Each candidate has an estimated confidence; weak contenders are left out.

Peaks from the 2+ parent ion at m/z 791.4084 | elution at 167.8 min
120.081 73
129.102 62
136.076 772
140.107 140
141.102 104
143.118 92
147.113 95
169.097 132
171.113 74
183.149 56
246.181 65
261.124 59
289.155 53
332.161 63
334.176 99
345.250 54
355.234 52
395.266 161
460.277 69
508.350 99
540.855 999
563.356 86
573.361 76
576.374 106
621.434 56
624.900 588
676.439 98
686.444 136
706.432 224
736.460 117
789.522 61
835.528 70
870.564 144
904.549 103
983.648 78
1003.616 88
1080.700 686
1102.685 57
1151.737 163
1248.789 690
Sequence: K[Propionyl]NK[Propionyl]FQC[Carbamidomethyl]GFGLTIG - 35%
Explained peaks: 120.081 is Imm-F | 171.113 is y2-H2O | 460.277 is y5

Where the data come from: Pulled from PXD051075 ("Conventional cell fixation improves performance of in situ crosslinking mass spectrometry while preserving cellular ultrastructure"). Species listed for the study: Escherichia coli and Homo sapiens. Sample details: strain: A549; material: cells; treatment: no fixation; dose: 1 mM labeling reagent; time: 30 min labeling; medium: Ham's F-12K with 10% FBS. Proteolytic enzyme: trypsin. The mass spectrometer used was Orbitrap Eclipse, with HCD as the fragmentation method.